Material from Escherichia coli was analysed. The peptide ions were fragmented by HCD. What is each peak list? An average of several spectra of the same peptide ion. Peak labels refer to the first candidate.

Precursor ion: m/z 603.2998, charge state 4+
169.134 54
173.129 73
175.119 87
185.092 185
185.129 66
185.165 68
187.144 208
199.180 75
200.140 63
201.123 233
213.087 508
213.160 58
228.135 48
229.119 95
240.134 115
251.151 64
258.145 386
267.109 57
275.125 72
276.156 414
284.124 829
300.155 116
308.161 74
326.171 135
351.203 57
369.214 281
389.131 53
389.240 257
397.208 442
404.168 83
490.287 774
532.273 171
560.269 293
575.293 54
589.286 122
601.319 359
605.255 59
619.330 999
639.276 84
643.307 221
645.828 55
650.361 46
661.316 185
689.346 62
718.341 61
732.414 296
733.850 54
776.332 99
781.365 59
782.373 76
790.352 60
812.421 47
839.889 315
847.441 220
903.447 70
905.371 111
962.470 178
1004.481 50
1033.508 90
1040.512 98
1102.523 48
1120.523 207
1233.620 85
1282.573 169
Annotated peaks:
mz,ion
276.156,y2
389.240,y3
490.287,y4
619.330,y5
732.414,y6
847.441,y7
962.470,y8
1033.508,y9
1233.620,y11
213.087,b2
284.124,b3
397.208,b4
560.269,b5
661.316,b6
903.447,b8
1040.512,b9
589.286,b10 2+
645.828,b11 2+
689.346,b12 2+
782.373,b14 2+
839.889,b15 2+
258.145,y2-H2O
601.319,y5-H2O
1102.523,y10-H2O
643.307,b6-H2O
185.092,a2
369.214,a4
532.273,a5
173.129,int LS-CO
185.129,int AL
201.123,int LS
229.119,int DL
251.151,int HL
267.109,int EH
275.125,int HH
300.155,int DAL
389.131,int SADD
404.168,int EHH
Candidate peptides:
1. PDALYTIEHHLSADDLETLEK | 99%
PTMs: none
Intensity explained: 80%
From protein: Regulator of ribonuclease activity B (rraB, P0AF90)